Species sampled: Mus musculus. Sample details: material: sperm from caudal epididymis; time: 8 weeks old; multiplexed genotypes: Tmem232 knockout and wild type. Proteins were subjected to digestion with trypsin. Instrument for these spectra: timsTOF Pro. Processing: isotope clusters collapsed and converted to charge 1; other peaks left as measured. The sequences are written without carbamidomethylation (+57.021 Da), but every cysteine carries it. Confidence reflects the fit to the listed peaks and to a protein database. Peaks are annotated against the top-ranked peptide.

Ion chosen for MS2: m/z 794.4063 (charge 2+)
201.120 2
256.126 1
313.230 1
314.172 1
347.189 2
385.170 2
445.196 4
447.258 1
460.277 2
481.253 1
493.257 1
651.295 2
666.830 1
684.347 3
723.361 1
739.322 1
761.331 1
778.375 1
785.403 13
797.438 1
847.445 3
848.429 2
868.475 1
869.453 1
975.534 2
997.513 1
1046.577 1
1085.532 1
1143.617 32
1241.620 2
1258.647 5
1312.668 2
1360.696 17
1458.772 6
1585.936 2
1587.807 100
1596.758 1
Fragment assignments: 347.189 y3 +AEK; 460.277 y4 +L; 847.445 y7 +CNL; 975.534 y8 +K; 1046.577 y9 +A; 1143.617 y10 +P; 1258.647 y11 +D; 1458.772 y13 +VT; 445.196 b4; 1241.620 b11; 1312.668 b12 +A; 723.361 b7-H2O; 201.120 a2; 785.403 precursor-H2O++; 1587.807 precursor; 314.172 int. LAE; 385.170 int. TDPA
Rank 1: EVTDPAKCNLLAEK, 0.99
Theoretical neutral mass: 1586.7974 Da
Precursor mass error: +0.4 ppm
Share of listed intensity explained: 81%
Source protein: Alpha-2-HS-glycoprotein (Ahsg, P29699)
Protein positions: 212-225
Observed mass: 1586.798 Da